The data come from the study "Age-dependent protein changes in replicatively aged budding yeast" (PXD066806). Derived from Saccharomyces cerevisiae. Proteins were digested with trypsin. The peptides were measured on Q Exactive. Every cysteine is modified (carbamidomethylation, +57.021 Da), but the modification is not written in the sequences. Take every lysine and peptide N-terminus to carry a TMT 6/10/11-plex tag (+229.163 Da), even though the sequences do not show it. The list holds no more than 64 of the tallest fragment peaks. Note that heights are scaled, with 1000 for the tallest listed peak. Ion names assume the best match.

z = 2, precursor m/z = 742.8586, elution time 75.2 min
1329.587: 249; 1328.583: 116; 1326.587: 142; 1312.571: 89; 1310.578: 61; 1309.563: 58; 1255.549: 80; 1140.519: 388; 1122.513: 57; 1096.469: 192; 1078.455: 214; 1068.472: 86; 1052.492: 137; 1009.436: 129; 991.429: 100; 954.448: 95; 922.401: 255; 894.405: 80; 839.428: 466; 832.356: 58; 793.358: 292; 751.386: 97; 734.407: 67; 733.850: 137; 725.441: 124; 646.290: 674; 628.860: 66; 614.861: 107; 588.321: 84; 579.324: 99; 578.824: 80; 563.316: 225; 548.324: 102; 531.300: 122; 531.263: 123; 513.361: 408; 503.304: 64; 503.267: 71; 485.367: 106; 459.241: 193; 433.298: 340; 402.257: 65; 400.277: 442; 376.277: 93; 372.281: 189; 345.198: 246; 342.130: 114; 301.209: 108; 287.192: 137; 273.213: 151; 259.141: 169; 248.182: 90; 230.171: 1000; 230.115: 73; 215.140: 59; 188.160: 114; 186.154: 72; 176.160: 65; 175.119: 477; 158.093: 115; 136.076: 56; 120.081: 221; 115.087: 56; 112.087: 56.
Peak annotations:
  112.087 imm R-NH3
  120.081 imm F
  158.093 y1-NH3
  175.119 y1
  215.140 LT internal
  230.171 intact tag
  259.141 y2-NH3
  345.198 b1
  503.267 a3
  531.263 b3
  563.316 y5
  646.290 b4
  733.850 precursor-H2O^2
  793.358 b5
  839.428 y7
  894.405 a6
  922.401 b6
  954.448 y8
  991.429 b7-H2O
  1009.436 b7
  1068.472 a8
  1078.455 b8-H2O
  1096.469 b8
  1122.513 y10-H2O
  1140.519 y10
Best match: DGEDFESSLTR - 0.99
PTMs: only the fixed ones; Chemical formula: C59[13C]4H98N15[15N]O25; Monoisotopic mass: 1483.6994 Da; Precursor neutral mass: 1483.703 Da; Order not fixed by the main ion series: G2-E3, L9-T10